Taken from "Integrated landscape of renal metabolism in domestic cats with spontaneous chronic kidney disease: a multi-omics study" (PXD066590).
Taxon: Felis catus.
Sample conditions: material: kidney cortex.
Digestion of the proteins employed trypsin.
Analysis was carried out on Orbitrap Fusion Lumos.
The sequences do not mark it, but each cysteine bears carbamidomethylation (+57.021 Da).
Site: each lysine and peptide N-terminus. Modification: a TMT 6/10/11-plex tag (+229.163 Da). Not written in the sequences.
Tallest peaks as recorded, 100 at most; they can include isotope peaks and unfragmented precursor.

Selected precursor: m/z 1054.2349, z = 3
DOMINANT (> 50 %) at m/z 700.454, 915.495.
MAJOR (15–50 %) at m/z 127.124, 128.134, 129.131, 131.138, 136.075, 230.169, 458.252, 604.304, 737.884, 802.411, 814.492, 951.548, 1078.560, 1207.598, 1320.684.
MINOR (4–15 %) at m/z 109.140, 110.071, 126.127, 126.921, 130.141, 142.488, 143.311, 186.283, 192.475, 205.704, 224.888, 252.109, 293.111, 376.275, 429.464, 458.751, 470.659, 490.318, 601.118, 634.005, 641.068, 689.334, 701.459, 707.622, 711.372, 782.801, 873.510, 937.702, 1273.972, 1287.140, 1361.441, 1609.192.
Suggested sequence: EDNTLLYEITAYLEAAGIHNPLNK
Conf.: 0.90
Mods: only the fixed ones
Formula: C137[13C]8H228N32[15N]2O44
Mass error: -0.9 ppm
Matched intensity: 67%
Cleavages seen: 11 of 23
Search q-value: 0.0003
Protein: WASH complex subunit 5 (WASHC5, A0ABI7YX44)
Species: Felis catus
Precursor neutral mass: 3159.683 Da
Matched peaks: y1 376.275 | y2 490.318 | y4 700.454 | y5 814.492 | y6 951.548 | b4 689.334 | b5 802.411 | b6 915.495 | b7 1078.560 | b8 1207.598 | b9 1320.684 | int HN 252.109 | int YE 293.111 | immonium H 110.071 | immonium Y 136.075 | intact tag 230.169 | tag reporter 126.127 | tag reporter 127.124 | tag reporter 128.134 | tag reporter 129.131 | tag reporter 130.141 | tag reporter 131.138 | y4 isotope 701.459